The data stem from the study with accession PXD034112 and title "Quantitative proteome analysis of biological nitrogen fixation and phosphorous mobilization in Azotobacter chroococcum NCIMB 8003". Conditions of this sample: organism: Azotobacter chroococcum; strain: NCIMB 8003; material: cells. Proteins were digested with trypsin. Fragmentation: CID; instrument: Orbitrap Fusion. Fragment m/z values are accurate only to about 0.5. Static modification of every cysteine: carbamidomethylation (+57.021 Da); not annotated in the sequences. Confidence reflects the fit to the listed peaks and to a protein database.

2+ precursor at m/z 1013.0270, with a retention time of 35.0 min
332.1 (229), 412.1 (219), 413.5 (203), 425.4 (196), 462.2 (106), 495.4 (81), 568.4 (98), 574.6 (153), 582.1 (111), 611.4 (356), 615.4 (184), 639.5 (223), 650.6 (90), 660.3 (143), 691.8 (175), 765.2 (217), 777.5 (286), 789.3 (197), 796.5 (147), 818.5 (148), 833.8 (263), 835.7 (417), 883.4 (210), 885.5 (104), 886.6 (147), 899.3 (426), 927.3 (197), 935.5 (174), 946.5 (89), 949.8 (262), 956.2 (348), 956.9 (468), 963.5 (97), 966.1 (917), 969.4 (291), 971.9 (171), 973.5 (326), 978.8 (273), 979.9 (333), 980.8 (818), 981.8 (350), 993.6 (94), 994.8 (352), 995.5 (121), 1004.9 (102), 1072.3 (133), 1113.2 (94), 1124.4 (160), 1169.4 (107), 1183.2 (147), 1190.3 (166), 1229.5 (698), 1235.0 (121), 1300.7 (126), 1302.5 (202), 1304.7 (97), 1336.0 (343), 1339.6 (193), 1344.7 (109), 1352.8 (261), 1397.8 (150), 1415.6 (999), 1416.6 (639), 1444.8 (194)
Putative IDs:
1) IFVLHADHEQNASTSTVR | secure, 99%
Modified residues: none
Molecular formula: C87H137N27O29
Monoisotopic mass: 2024.0076 Da
Mass error: +15.7 ppm
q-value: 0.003
Fragment annotation:
| m/z | ion |
|---|---|
| 1415.6 | y13+ |
| 1229.5 | y11+ |
| 1416.6 | y13+ isotope |
| 956.9 | y17++ |
| 835.7 | y8+ |
| 332.1 | a3+ |
| 1444.8 | b13-H2O+ |
| 615.4 | y11++ |
| 796.5 | b7+ |
| 1344.7 | y12+ |
| 462.2 | y4+ |
| 1304.7 | b11+ |
| 963.5 | y9+ |
| 946.5 | y9-NH3+ |